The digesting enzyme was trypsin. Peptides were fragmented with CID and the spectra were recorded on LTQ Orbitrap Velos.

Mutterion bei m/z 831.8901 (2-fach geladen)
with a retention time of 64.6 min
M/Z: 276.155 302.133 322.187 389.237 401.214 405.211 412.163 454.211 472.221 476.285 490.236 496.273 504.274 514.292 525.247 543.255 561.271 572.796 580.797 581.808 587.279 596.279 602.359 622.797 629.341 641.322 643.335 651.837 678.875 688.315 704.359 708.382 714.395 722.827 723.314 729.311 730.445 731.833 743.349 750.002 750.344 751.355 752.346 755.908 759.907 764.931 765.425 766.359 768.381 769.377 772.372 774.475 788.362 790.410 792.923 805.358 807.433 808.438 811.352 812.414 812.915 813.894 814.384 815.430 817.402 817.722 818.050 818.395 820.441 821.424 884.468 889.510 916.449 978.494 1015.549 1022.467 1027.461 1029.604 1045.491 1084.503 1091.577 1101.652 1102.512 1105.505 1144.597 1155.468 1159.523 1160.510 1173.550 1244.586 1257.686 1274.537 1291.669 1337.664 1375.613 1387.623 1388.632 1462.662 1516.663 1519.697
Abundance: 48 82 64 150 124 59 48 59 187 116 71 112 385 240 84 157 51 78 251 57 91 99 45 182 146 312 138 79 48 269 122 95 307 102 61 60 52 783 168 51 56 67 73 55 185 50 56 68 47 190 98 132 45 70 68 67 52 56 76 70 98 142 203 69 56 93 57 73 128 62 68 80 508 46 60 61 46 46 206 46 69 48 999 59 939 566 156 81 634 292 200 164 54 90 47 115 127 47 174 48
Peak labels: y2 at 276.155; y3 at 389.237; b5-H2O at 472.221; b5 at 490.236; b6-H2O at 543.255; b6 at 561.271; y10^2 at 587.279; y11^2 at 622.797; y5 at 641.322; y12^2 at 688.315; y13-H2O^2 at 722.827; y13-NH3^2 at 723.314; b8-H2O at 729.311; y13^2 at 731.833; y6-NH3 at 752.346; y6 at 769.377; y14^2 at 788.362; y7 at 916.449; b10 at 1022.467; y8 at 1045.491; y9-H2O at 1084.503; y9 at 1102.512; b11 at 1159.523; y10 at 1173.550; y11 at 1244.586; b12 at 1274.537; y12 at 1375.613; b13 at 1387.623; b13 13C at 1388.632; y13 at 1462.662; b14 at 1516.663
Rank 1: SLSMAAGQ(deam)FQHDLEK
P(correct): 0.99
Modified residues: deamidation on Q8; Theoretical neutral mass: 1661.7719 Da; Intensity explained: 45%; Backbone bonds with an ion: 14 of 14; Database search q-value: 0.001; Neutral mass: 1661.766 Da